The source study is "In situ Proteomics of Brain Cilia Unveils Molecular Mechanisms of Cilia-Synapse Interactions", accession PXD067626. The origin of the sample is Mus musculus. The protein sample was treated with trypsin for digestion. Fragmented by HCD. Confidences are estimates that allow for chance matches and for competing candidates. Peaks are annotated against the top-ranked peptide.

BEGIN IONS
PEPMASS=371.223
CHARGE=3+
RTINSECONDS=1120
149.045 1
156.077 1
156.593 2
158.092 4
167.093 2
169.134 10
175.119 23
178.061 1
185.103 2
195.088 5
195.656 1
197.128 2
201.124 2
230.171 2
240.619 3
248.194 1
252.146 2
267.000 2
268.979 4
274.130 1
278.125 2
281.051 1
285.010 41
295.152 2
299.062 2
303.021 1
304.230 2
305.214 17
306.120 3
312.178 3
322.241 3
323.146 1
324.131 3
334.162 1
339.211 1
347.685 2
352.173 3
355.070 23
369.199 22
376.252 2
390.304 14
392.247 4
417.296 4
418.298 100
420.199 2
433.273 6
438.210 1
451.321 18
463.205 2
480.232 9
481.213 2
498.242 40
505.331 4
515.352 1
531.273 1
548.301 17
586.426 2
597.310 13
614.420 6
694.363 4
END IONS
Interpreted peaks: {"175.119": "y1", "312.178": "y2", "156.593": "y2++", "369.199": "y3", "185.103": "y3++", "498.242": "y4", "597.310": "y5", "694.363": "y6", "347.685": "y6++", "418.298": "b1", "515.352": "b2", "614.420": "b3", "158.092": "y1-NH3", "295.152": "y2-NH3", "352.173": "y3-NH3", "480.232": "y4-H2O", "481.213": "y4-NH3", "240.619": "y4-H2O++", "390.304": "a1", "586.426": "a3", "167.093": "GH-CO internal", "169.134": "PV-CO internal", "195.088": "GH internal", "197.128": "PV internal", "306.120": "EGH-H2O internal", "324.131": "EGH internal", "305.214": "intact tag"}
Peptide matches: {"(tmtpro)-LPVEGHR": 0.99}
Modified residues: a TMTpro tag on the N-terminus; Share of listed intensity explained: 65%; Cleavages seen: 6 of 6; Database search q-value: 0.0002; Protein: Diacylglycerol lipase-alpha (Dagla, Q6WQJ1); Taxon: Mus musculus; Observed mass: 1110.647 Da; Stretches of unproven order: none